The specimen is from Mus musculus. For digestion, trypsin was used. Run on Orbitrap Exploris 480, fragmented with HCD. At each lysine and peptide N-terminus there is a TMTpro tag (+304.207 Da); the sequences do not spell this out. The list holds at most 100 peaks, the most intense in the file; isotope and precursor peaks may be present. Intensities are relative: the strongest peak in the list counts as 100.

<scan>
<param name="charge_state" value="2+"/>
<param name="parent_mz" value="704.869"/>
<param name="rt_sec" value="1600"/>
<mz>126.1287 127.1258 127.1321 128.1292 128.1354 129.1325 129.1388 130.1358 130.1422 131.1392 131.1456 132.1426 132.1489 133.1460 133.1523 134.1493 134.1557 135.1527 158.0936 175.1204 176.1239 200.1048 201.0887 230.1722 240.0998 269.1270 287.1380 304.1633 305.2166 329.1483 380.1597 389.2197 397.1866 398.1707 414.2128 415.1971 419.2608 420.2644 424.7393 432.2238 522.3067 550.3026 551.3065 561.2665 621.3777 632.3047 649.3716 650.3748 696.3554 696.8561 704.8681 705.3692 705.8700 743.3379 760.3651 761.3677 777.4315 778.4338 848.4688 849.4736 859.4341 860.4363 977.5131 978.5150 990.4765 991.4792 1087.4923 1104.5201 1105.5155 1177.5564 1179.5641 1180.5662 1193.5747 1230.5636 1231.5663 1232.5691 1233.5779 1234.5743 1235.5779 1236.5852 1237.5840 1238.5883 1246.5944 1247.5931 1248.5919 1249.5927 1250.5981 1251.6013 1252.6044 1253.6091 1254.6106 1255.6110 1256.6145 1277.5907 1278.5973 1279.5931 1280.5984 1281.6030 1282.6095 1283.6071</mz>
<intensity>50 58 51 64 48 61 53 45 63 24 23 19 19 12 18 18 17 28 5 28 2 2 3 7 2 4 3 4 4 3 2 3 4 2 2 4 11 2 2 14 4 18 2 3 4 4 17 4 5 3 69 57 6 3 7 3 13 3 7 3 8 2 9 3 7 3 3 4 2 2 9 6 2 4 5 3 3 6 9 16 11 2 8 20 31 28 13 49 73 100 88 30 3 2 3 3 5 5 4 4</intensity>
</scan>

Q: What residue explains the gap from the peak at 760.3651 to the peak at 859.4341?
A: gap=99.0690; residue=valine (V); residue mass=99.0684

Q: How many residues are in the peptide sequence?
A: Residues: 9.

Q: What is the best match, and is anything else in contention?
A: NMVQAEQER
Posterior probability: 0.99

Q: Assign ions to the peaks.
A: 126.1287 tag reporter, 127.1258 tag reporter, 127.1321 tag reporter, 128.1292 tag reporter, 128.1354 tag reporter, 129.1325 tag reporter, 129.1388 tag reporter, 130.1358 tag reporter, 130.1422 tag reporter, 131.1392 tag reporter, 131.1456 tag reporter, 132.1426 tag reporter, 132.1489 tag reporter, 133.1460 tag reporter, 133.1523 tag reporter, 134.1493 tag reporter, 134.1557 tag reporter, 135.1527 tag reporter, 158.0936 y1-NH3, 175.1204 y1, 176.1239 y1 isotope, 287.1380 y2-NH3, 304.1633 y2, 305.2166 tag ion, 329.1483 internal QAE, 414.2128 y3-H2O, 415.1971 y3-NH3, 419.2608 b1, 420.2644 b1 isotope, 432.2238 y3, 522.3067 a2, 550.3026 b2, 551.3065 b2 isotope, 561.2665 y4, 621.3777 a3, 632.3047 y5, 649.3716 b3, 650.3748 b3 isotope, 696.3554 parent-NH3(2+), 696.8561 parent-NH3(2+) isotope, 704.8681 parent(2+), 705.3692 parent(2+) isotope, 705.8700 parent(2+) 2nd isotope, 743.3379 y6-NH3, 760.3651 y6, 761.3677 y6 isotope, 777.4315 b4, 778.4338 b4 isotope, 848.4688 b5, 849.4736 b5 isotope, 859.4341 y7, 860.4363 y7 isotope, 977.5131 b6, 978.5150 b6 isotope, 990.4765 y8, 991.4792 y8 isotope

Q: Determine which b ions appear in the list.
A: b1, b2, b3, b4, b5 and b6.

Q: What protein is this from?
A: Huntingtin (Htt, P42859), residues 1357 to 1365.

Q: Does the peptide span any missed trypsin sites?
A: None were missed.